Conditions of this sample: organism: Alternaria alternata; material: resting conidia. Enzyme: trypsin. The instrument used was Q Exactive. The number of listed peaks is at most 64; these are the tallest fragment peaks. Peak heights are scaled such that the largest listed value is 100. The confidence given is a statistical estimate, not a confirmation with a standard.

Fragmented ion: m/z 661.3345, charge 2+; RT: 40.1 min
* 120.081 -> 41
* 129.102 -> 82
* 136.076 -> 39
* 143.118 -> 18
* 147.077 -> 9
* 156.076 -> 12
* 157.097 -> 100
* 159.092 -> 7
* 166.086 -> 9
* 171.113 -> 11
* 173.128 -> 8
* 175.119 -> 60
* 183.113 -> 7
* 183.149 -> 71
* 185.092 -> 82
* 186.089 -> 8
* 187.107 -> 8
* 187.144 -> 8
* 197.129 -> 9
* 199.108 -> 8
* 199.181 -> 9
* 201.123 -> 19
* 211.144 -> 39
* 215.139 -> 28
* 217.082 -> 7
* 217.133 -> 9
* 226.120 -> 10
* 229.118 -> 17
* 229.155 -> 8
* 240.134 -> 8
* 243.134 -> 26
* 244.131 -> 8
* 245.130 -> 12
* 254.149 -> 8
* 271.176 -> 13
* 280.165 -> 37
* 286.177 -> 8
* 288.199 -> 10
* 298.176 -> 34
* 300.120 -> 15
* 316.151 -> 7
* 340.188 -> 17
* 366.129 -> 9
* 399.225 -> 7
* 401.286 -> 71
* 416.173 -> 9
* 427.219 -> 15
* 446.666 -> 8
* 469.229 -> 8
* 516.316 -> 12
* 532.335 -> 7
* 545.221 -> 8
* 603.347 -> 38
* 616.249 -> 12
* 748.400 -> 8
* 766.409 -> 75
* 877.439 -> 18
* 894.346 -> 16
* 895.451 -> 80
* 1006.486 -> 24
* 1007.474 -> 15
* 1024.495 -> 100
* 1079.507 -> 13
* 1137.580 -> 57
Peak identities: 157.10 -> a2 | 1024.50 -> y8 | 185.09 -> b2 | 895.45 -> y7 | 766.41 -> y6 | 401.29 -> y3 | 183.15 -> internal-PL-CO | 175.12 -> y1 | 1137.58 -> y9 | 211.14 -> internal-PL | 136.08 -> imm Y | 603.35 -> y5 | 280.17 -> b3-H2O | 298.18 -> b3 | 215.14 -> internal-LE-CO | 243.13 -> internal-LE | 1006.49 -> y8-H2O | 201.12 -> internal-DI-CO | 877.44 -> y7-H2O | 340.19 -> internal-PLE | 229.12 -> internal-DI | 427.22 -> b4 | 1007.47 -> y8-NH3 | 271.18 -> y2-NH3 | 516.32 -> y4 | 366.13 -> internal-YSD | 748.40 -> y6-H2O | 469.23 -> internal-PLEE | 316.15 -> internal-SDI | 399.23 -> a4
Likeliest peptide: SPLEEYSDILR
Confidence: 0.99
Alternative assignments: n/a
Modified residues: none | Calculated mass: 1320.6561 Da | Mass error: -1.3 ppm | Protein: Small ribosomal subunit protein uS5 (AA0117_g2413, A0A177E3F8) | Residues: 245-255 | Measured neutral mass: 1320.654 Da | Peptide ends: one end was not made by the enzyme | Order not fixed by the main ion series: S1-P2